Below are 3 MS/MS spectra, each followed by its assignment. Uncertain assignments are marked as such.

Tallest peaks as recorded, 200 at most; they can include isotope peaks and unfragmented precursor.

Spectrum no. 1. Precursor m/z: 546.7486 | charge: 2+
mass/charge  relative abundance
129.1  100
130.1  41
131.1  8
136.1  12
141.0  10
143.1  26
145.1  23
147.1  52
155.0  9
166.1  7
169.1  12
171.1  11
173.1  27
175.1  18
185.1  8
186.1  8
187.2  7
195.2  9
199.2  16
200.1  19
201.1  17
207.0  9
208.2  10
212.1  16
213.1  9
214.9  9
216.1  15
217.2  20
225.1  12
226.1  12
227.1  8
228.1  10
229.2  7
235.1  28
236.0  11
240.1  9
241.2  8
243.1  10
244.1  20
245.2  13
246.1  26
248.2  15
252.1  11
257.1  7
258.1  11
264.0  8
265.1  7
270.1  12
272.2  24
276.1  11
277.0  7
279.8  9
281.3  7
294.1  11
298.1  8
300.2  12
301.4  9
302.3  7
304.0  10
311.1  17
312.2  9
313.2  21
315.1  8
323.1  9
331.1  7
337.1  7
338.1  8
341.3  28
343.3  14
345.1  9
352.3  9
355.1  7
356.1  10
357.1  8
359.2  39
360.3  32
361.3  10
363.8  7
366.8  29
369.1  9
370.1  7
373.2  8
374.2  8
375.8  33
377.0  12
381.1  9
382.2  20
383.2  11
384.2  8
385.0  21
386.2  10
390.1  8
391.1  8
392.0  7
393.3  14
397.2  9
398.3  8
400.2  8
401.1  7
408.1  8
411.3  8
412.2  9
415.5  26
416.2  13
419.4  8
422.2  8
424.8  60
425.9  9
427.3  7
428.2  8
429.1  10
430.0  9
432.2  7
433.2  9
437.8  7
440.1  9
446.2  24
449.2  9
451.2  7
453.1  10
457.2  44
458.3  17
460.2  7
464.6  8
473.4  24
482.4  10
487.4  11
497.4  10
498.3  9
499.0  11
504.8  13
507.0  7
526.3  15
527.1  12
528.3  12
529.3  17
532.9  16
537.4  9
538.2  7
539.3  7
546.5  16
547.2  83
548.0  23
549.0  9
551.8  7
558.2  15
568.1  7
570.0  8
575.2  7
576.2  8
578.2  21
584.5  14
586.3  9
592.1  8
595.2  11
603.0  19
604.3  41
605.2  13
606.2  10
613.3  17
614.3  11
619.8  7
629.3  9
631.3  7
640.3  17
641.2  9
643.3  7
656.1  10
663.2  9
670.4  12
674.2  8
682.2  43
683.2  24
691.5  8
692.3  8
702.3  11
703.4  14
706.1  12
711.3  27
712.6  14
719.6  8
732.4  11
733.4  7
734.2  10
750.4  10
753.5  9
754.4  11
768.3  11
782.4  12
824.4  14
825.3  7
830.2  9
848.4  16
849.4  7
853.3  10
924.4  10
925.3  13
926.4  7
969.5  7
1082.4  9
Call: FPHSS[+79.9663]PNVK
How sure: leaning, 80%
Other possibilities: FPHS[+79.9663]SPNVK [doubtful, 20%]
Too few site-determining ions to place the modification firmly.
From protein: Diacylglycerol kinase beta (Dgkb, P49621); Location: 91-99; Species: Rattus norvegicus; Neutral mass: 1091.483 Da
Explained peaks, assuming the first: 147.1 y1 +K, 246.1 y2 +V, 457.2 y4 +PN, 711.3 y6 +SS[+79.9663], 382.2 b3 +FPH, 129.1 y1-H2O, 526.3 y5-H3PO4, 613.3 y6-H3PO4, 750.4 y7-H3PO4, 451.2 b4-H2O, 217.2 a2, 424.8 y7++ or b8-H3PO4++, 848.4 y7 or b8-H3PO4, 458.3 y4 M+1

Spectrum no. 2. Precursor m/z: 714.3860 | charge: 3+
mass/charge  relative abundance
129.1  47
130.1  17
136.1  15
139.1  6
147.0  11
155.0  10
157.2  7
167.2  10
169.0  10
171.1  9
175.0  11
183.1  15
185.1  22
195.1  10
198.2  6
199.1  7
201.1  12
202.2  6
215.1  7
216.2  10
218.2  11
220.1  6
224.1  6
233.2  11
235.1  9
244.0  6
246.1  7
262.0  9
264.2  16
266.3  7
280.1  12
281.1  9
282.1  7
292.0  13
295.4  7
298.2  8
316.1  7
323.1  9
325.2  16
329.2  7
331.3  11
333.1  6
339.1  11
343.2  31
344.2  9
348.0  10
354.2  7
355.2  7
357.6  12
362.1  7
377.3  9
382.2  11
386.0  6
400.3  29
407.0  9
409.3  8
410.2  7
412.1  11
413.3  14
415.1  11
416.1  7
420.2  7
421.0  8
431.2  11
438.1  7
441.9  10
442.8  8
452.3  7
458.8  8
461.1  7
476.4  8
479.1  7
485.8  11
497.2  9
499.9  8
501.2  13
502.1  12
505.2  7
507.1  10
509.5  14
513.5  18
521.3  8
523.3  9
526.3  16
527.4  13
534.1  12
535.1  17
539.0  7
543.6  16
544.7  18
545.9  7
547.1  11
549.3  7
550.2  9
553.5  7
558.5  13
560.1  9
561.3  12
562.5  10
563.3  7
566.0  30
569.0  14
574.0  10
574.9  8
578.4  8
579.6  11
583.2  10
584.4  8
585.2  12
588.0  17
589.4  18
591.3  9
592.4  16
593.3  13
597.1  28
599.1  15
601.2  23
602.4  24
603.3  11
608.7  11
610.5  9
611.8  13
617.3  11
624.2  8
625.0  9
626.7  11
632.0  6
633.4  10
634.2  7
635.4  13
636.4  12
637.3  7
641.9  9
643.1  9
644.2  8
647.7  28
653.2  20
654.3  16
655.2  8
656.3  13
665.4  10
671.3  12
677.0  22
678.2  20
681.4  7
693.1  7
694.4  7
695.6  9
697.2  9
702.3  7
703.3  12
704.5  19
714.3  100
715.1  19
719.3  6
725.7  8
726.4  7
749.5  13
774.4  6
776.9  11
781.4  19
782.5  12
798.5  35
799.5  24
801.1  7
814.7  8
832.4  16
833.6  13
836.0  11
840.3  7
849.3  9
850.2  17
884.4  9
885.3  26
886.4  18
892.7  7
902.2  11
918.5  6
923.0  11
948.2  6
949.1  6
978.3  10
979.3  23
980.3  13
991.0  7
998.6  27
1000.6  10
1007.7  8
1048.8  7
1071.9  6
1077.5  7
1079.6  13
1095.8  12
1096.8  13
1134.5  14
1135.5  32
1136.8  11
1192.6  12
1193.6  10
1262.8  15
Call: not identified
Neutral mass: 2140.136 Da

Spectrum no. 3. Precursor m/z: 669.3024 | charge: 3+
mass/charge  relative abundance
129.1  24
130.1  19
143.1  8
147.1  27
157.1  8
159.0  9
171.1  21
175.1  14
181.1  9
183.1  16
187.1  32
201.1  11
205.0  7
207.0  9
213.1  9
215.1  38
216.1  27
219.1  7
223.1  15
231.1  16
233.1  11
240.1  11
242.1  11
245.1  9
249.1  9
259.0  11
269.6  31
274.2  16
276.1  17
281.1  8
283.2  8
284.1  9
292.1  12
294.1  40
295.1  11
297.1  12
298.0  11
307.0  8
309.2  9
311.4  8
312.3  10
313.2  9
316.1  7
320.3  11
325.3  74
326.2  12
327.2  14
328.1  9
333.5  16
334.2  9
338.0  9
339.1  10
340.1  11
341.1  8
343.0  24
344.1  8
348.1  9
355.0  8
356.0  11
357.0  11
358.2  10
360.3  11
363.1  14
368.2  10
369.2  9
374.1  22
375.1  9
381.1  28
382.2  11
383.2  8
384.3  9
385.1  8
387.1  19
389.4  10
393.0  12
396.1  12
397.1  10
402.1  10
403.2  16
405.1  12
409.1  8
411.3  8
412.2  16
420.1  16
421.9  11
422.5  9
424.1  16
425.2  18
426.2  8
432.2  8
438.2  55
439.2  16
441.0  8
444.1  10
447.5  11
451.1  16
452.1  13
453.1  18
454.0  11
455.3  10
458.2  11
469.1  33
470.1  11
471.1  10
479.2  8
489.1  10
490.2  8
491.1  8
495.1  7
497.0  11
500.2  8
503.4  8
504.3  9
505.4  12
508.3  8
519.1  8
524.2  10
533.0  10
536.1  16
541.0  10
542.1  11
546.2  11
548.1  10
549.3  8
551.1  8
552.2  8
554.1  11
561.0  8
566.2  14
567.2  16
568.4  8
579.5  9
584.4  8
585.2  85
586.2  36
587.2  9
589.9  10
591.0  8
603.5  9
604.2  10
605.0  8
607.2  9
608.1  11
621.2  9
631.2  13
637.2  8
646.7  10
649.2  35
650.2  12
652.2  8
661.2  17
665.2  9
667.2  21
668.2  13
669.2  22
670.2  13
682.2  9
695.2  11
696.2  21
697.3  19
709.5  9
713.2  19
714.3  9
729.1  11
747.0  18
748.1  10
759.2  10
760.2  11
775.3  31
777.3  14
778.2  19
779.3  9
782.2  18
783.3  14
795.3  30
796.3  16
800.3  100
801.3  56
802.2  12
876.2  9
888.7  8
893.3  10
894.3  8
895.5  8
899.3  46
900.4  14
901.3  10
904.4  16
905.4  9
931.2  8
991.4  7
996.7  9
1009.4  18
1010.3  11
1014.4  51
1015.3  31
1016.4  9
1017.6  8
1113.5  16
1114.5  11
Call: LGGDGS[+79.9663]PTQVDVSQFGSFK
How sure: tentative, 60%
Other possibilities: LGGDGSPT[+79.9663]QVDVSQFGSFK [tentative, 40%]
Too few site-determining ions to place the modification firmly.
From protein: Microtubule-associated protein 1B (Map1b, P15205); Location: 1489-1507; Species: Rattus norvegicus; Neutral mass: 2004.885 Da
Explained peaks, assuming the first: 147.1 y1 +K, 294.1 y2 +F, 381.1 y3 +S, 438.2 y4 +G, 585.2 y5 +F, 800.3 y7 +SQ, 899.3 y8 +V, 1014.4 y9 +D, 1113.5 y10 +V, 171.1 b2 +LG, 893.3 b9, 469.1 b6-H3PO4, 566.2 b7-H3PO4, 667.2 b8-H3PO4, 439.2 y4 M+1, 470.1 b6-H3PO4 M+1, 586.2 y5 M+1, 801.3 y7 M+1, 900.4 y8 M+1, 1015.3 y9 M+1, 1114.5 y10 M+1

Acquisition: This one is from Rattus norvegicus. Acquisition instrument: Orbitrap Fusion Lumos. Fragment tolerance: 0.5 m/z.